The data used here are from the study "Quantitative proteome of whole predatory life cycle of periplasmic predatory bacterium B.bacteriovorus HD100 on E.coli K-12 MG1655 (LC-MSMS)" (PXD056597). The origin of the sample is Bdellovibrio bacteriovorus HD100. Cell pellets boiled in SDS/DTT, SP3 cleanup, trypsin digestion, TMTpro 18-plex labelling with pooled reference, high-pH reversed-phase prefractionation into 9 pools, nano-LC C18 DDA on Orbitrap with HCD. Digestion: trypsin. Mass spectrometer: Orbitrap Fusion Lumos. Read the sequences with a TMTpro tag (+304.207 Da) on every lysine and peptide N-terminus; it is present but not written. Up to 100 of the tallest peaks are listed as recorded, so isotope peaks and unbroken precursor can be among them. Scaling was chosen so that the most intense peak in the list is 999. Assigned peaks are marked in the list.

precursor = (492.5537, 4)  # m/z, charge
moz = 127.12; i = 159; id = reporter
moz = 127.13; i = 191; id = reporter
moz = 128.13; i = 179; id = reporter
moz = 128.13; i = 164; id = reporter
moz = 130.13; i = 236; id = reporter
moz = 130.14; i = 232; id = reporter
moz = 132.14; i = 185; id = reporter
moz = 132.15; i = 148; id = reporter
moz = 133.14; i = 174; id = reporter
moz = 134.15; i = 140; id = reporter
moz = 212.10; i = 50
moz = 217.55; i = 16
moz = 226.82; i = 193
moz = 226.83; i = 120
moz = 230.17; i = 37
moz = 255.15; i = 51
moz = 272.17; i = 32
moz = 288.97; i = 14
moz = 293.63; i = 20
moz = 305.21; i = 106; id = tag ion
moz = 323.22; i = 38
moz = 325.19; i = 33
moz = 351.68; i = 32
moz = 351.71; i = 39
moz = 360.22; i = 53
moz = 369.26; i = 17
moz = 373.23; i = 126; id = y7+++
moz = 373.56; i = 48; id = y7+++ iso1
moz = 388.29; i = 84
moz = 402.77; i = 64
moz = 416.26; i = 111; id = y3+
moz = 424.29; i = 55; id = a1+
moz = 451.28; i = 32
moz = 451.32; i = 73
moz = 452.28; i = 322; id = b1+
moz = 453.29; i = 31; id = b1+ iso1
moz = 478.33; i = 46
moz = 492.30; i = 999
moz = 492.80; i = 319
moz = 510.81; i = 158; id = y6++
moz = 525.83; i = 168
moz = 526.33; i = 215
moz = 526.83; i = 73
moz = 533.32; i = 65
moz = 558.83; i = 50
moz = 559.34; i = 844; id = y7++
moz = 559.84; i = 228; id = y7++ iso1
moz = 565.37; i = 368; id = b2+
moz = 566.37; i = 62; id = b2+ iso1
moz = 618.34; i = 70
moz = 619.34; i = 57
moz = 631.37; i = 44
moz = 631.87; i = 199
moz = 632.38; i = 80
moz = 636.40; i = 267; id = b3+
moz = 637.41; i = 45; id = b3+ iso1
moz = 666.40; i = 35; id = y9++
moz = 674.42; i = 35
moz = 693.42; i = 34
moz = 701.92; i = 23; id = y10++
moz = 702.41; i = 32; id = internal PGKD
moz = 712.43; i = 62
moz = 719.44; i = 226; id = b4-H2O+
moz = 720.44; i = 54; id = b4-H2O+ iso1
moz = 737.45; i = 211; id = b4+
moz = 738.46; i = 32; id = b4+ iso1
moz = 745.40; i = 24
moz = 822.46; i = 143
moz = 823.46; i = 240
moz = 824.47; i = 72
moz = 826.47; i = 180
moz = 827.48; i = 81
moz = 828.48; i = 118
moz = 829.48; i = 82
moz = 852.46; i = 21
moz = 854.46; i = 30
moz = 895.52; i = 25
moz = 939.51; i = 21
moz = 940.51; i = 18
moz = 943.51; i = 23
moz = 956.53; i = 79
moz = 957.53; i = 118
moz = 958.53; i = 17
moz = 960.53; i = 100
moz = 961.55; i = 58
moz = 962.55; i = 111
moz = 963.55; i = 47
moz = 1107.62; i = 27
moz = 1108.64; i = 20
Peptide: FLATLPGKDQLR (prob. 99%)
Mods: only the fixed ones | Elemental formula: C78[13C]14H153N19[15N]4O23 | Monoisotopic mass: 1966.1861 Da | Explained intensity: 50% | Bond coverage: 7 of 11 | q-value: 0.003 | Species: Bdellovibrio bacteriovorus | Order not fixed by the main ion series: G7-D9, Q10-R12